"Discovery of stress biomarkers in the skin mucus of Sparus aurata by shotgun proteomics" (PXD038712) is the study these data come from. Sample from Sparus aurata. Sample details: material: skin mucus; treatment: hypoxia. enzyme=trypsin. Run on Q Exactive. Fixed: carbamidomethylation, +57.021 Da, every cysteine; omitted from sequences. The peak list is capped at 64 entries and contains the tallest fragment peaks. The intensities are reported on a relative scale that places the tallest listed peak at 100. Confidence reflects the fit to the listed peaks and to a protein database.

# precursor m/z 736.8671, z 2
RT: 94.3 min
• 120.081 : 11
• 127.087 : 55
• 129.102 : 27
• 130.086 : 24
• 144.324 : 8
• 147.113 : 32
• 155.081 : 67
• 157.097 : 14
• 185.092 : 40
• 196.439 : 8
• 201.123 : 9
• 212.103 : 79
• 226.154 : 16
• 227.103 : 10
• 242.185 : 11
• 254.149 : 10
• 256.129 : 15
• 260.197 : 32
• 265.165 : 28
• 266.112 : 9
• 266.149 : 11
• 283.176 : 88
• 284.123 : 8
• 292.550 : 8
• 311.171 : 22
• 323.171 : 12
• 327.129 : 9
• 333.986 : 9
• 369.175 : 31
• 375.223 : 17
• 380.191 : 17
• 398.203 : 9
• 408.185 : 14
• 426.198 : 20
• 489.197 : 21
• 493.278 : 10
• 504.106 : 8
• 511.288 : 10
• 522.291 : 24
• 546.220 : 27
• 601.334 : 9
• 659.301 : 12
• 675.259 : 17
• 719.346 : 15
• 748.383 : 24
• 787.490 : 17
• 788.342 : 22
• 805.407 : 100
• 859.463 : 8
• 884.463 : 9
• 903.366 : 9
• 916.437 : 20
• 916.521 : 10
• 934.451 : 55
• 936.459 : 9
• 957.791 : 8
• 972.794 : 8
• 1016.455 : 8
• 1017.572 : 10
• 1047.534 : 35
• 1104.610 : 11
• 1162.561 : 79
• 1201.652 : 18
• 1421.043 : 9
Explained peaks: 147.11 is y1+ +K | 260.20 is y2+ +I | 375.22 is y3+ +D | 522.29 is y4+ +F | 748.38 is y6+ +PE | 805.41 is y7+ +G | 934.45 is y8+ +E | 1047.53 is y9+ +I | 1162.56 is y10+ +D | 155.08 is b2+ +GP | 212.10 is b3+ +G | 311.17 is b4+ +V | 426.20 is b5+ +D | 129.10 is y1-H2O+ | 130.09 is y1-NH3+ | 242.19 is y2-H2O+ | 916.44 is y8-H2O+ | 408.19 is b5-H2O+ | 127.09 is a2+ | 283.18 is a4+ | 398.20 is a5+ | 157.10 is int GV | 227.10 is int PE | 254.15 is int PGV | 266.11 is int EGP-H2O | 284.12 is int EGP | 369.18 is int PGVD | 489.20 is int PEFD | 120.08 is imm. F
Assignment: GPGVDIEGPEFDIK (confident, 99%)
Modified residues: none
Error: +0.1 ppm
Explained intensity: 68%
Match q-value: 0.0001
From protein: AHNAK nucleoprotein (AHNAK, A0A671VWS5)
Organism: Sparus aurata